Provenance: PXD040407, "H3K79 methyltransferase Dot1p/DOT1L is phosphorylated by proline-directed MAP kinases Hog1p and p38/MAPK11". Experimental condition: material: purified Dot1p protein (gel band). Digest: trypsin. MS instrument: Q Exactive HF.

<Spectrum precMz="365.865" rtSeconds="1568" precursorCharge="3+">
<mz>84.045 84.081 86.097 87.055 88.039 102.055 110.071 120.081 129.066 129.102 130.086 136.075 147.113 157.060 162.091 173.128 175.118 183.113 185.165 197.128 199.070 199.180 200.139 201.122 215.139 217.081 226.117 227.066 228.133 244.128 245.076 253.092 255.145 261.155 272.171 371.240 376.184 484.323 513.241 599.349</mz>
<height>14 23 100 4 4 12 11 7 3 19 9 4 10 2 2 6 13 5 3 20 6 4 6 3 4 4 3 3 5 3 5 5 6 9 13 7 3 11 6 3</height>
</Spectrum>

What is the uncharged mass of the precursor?
Mass (neutral) 1094.573 Da, computed as (m/z − 1.00728) × 3.

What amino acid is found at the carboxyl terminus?
That is lysine (K).

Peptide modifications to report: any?
No, none to report.

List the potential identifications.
{"ELLNLHDNK": 0.99}

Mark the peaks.
84.045: Imm-E-H2O, 84.081: Imm-K-NH3, 86.097: Imm-L/I, 87.055: Imm-N, 88.039: Imm-D, 102.055: a(1), 110.071: Imm-H, 129.102: y(1)-H2O, 130.086: y(1)-NH3, 147.113: y(1), 200.139: int. LN-CO, 215.139: a(2), 228.133: int. LN, 244.128: y(2)-NH3, 253.092: int. HD, 261.155: y(2), 376.184: y(3), 513.241: y(4)